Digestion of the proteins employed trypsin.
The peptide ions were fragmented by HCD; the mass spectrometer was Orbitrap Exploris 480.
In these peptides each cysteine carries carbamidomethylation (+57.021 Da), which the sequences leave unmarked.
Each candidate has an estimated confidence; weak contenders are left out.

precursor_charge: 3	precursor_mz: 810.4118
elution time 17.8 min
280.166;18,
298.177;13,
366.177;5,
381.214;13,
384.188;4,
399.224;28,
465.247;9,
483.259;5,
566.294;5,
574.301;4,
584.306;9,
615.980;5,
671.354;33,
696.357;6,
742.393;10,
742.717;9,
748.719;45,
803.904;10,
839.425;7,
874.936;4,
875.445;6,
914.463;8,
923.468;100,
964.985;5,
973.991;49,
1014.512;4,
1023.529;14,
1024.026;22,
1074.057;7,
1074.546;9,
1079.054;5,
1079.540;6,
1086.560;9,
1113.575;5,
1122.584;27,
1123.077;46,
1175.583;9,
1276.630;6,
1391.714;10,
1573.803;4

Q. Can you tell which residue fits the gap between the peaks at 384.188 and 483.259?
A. gap=99.071; residue=valine (V); residue mass=99.068

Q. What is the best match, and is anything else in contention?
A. GQPTVTPAAGGTPAHGTSVAPPGMAAK
Probability: 99%
Next best: n/a

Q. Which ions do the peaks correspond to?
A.
y6: 574.301
y7: 671.354
y8: 742.393
y12: 1086.560
y15: 1391.714
y15++: 696.357
y18++: 803.904
y19++: 839.425
y20++: 874.936
y21++: 923.468
y22++: 973.991
y23++: 1023.529
y24++: 1074.057
y25++: 1122.584
y25+++: 748.719
b4: 384.188
b5: 483.259
b6: 584.306
y14-H2O: 1276.630
y21-H2O++: 914.463
y22-H2O++: 964.985
y23-H2O++: 1014.512
y25-H2O++: 1113.575
b4-H2O: 366.177
b5-H2O: 465.247
b6-H2O: 566.294
PTV-H2O internal: 280.166
PTV internal: 298.177
PTVT internal: 399.224
y20++ 13C: 875.445
y23++ 13C: 1024.026
y25++ 13C: 1123.077